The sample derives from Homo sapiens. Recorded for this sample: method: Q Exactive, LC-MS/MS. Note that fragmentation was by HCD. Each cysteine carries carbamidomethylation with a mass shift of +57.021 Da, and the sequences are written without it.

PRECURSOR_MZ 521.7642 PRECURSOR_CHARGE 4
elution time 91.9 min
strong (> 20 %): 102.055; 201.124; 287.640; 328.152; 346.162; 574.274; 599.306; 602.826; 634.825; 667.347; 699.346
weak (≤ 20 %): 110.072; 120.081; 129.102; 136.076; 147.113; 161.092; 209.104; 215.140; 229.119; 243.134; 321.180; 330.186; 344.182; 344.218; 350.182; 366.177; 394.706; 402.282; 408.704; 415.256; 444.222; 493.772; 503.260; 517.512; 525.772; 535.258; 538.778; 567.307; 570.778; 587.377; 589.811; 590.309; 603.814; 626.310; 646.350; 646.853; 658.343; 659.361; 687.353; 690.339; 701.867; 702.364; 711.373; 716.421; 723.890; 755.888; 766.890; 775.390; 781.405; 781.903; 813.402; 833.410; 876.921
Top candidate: HAHLDIEAFTM[Oxidation]DREVRK (prob. 0.99)
Calculated mass: 2083.0269 Da; Cleavages seen: 11 of 16; Measured neutral mass: 2083.028 Da
What each peak is:
- E immonium, 102.055
- H immonium, 110.072
- F immonium, 120.081
- y1-H2O, 129.102
- y1, 147.113
- internal LD-CO, 201.124
- b2, 209.104
- internal IE-CO, 215.140
- internal LD, 229.119
- internal IE, 243.134
- b5^2, 287.640
- b3-H2O, 328.152
- b6^2, 344.182
- y5^2, 344.218
- b3, 346.162
- internal HLD, 366.177
- y3, 402.282
- b7^2, 408.704
- b8^2, 444.222
- y8-CH4SO^2, 493.772
- p-NH3^4, 517.512
- y8^2, 525.772
- y9-CH4SO^2, 567.307
- b5, 574.274
- y9^2, 599.306
- y10-CH4SO^2, 602.826
- y10-NH3^2, 626.310
- y10^2, 634.825
- a6, 659.361
- y11-CH4SO^2, 667.347
- b6, 687.353
- y11-H2O^2, 690.339
- y11^2, 699.346
- y12-CH4SO^2, 723.890
- y12^2, 755.888
- y13-CH4SO^2, 781.405
- y13-CH4SO^2+i, 781.903
- y13^2, 813.402